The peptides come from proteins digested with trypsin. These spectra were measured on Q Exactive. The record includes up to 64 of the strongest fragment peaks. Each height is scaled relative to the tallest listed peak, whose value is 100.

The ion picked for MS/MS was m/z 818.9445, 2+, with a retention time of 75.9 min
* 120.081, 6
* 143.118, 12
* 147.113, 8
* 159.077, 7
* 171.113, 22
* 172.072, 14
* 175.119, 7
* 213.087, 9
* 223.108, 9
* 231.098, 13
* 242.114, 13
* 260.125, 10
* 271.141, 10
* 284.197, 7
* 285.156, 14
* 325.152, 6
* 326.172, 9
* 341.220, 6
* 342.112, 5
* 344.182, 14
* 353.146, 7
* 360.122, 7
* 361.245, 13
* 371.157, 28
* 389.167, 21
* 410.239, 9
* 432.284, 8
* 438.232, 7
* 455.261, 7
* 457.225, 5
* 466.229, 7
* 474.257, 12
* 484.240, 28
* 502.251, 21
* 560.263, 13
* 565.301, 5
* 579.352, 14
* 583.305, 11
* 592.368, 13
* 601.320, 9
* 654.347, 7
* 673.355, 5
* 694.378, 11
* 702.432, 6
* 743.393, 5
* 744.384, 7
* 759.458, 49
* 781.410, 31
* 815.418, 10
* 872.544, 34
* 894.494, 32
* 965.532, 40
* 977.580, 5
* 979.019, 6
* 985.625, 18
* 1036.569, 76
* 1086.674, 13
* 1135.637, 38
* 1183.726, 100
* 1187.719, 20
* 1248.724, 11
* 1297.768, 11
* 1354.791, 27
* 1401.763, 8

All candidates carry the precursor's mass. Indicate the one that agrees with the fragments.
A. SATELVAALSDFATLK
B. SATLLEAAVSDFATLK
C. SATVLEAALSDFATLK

Option A.

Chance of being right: 0.99
Annotation: 120.081 imm F | 147.113 y1 | 159.077 b2 | 213.087 int. TE-18 | 231.098 int. TE | 242.114 b3-18 | 260.125 b3 | 326.172 int. TEL-18 | 344.182 int. TEL | 361.245 y3 | 371.157 b4-18 | 389.167 b4 | 432.284 y4 | 474.257 a5 | 484.240 b5-18 | 502.251 b5 | 579.352 y5 | 583.305 b6-18 | 601.320 b6 | 654.347 b7-18 | 694.378 y6 | 743.393 b8 | 781.410 y7 | 894.494 y8 | 965.532 y9 | 1036.569 y10 | 1135.637 y11 | 1248.724 y12
Likely also present: AVIGNPTLIGAIMVLR/2 at m/z 819.49, with 171.113 b2 | 175.119 y1 | 284.197 b3 | 341.220 b4 | 455.261 b5 | 702.432 y6 | 759.458 y7 | 872.544 y8 | 985.625 y9 | 1086.674 y10 | 1183.726 y11 | 1297.768 y12 | 1354.791 y13